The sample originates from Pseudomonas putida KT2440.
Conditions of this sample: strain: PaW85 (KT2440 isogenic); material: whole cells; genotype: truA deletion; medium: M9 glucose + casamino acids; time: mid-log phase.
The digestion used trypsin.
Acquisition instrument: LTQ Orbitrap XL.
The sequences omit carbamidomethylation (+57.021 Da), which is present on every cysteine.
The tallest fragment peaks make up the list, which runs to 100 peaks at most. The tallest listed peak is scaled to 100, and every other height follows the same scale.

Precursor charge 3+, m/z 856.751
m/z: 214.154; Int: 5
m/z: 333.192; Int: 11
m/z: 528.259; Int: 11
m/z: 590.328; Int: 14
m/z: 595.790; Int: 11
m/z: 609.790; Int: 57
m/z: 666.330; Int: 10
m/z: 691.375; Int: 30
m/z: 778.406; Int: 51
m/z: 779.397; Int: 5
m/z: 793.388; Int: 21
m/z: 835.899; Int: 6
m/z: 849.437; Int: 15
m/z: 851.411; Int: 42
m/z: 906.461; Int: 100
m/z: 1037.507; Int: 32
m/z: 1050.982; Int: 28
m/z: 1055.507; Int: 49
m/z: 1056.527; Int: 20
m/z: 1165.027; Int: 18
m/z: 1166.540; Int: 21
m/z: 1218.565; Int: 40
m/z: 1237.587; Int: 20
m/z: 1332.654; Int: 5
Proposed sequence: NAIREDLENYLAEMGASTSTNIR
Estimated probability: 90%
Modified residues: none
Chemical formula: C106H174N32O40S
Calculated monoisotopic mass: 2567.2286 Da
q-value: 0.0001
Precursor neutral mass: 2567.231 Da
Order not fixed by the main ion series: N1-N9, S19-R23
Fragment assignments:
528.259  b9++
590.328  y5
609.790  b10++
666.330  b11++
691.375  y6
778.406  y7
849.437  y8
851.411  b15-H2O++
906.461  y9
1037.507  y10
1055.507  b9
1166.540  y11
1218.565  b10
1237.587  y12
1332.654  y13-H2O